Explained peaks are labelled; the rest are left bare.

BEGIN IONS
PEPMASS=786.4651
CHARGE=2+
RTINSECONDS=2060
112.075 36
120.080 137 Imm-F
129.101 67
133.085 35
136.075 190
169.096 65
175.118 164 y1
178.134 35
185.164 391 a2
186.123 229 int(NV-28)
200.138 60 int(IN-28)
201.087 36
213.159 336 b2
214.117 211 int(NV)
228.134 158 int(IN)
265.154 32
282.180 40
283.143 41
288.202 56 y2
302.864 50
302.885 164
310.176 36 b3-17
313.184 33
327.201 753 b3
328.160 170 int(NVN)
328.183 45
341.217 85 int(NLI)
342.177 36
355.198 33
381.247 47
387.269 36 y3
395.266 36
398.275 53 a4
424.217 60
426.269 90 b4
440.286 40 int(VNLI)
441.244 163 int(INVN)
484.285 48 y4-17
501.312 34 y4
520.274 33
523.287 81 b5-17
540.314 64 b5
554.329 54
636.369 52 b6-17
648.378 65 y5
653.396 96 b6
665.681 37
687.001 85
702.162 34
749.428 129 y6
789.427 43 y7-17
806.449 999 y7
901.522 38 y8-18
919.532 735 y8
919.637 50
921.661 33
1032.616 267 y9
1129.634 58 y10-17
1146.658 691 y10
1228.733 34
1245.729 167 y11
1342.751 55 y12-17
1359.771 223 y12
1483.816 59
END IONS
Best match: VINVNLIGTFNVIR
Estimated probability: 0.99
Lower-ranked matches: none
PTMs: none | Theoretical neutral mass: 1570.9195 Da | Precursor mass error: -2.5 ppm | Cleavages seen: 12 of 13 | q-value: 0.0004 | Protein: 3-hydroxyacyl-CoA dehydrogenase type-2 (Hsd17b10, O08756) | Location: 117-130 | Species: Mus musculus | Neutral mass: 1570.916 Da | Order not shown by the fragments: V1-I2

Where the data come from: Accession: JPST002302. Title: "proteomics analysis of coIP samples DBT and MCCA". organism=Mus musculus. Sample details: genotype: wild type; treatment: anti-DBT antibody pull-down. Proteolysis was carried out with trypsin. The measurements used Q Exactive as the mass spectrometer and HCD for fragmentation.